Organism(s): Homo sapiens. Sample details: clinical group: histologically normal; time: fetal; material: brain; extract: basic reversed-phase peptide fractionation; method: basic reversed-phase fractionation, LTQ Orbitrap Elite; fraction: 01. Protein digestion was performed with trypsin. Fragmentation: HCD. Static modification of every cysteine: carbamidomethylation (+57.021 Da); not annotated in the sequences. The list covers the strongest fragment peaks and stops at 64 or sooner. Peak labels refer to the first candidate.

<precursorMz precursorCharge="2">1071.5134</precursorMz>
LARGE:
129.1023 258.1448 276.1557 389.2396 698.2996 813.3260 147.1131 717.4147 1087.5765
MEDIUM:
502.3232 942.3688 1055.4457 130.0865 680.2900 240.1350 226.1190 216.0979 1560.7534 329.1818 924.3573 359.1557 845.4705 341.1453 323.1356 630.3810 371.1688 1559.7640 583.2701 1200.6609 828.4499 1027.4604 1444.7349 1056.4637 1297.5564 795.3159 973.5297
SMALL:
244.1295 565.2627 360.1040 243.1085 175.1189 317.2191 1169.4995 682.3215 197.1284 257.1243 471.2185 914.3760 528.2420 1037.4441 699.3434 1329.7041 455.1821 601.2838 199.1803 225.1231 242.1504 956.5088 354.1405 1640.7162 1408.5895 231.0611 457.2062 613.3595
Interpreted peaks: [(129.1023, "y1-H2O"), (130.0865, "y1-NH3"), (147.1131, "y1"), (197.1284, "a2"), (216.0979, "internal QS"), (225.1231, "b2"), (231.0611, "internal DD"), (242.1504, "internal QL"), (243.1085, "internal NQ"), (244.1295, "internal DK"), (257.1243, "internal QQ"), (258.1448, "y2-H2O"), (276.1557, "y2"), (329.1818, "internal SQL"), (359.1557, "internal DDK"), (360.1040, "internal DDE"), (371.1688, "internal NQQ"), (389.2396, "y3"), (455.1821, "b4"), (502.3232, "y4"), (565.2627, "b5-H2O"), (583.2701, "b5"), (613.3595, "y5-NH3"), (630.3810, "y5"), (680.2900, "b6-H2O"), (698.2996, "b6"), (717.4147, "y6"), (795.3159, "b7-H2O"), (813.3260, "b7"), (828.4499, "y7-NH3"), (845.4705, "y7"), (914.3760, "a8"), (924.3573, "b8-H2O"), (942.3688, "b8"), (956.5088, "y8-NH3"), (973.5297, "y8"), (1027.4604, "a9"), (1037.4441, "b9-H2O"), (1055.4457, "b9"), (1087.5765, "y9"), (1169.4995, "b10"), (1200.6609, "y10"), (1297.5564, "b11"), (1329.7041, "y11"), (1408.5895, "b12-NH3"), (1444.7349, "y12"), (1559.7640, "y13"), (1640.7162, "b14")]
Best candidate: [-17.0265]-QLDDKDDEINQQSQLIEK
Estimated probability: 99%
Mods: cyclisation to pyroglutamate on the N-terminus; Calculated mass: 2141.0124 Da; Backbone bonds with an ion: 15 of 17; Precursor neutral mass: 2141.012 Da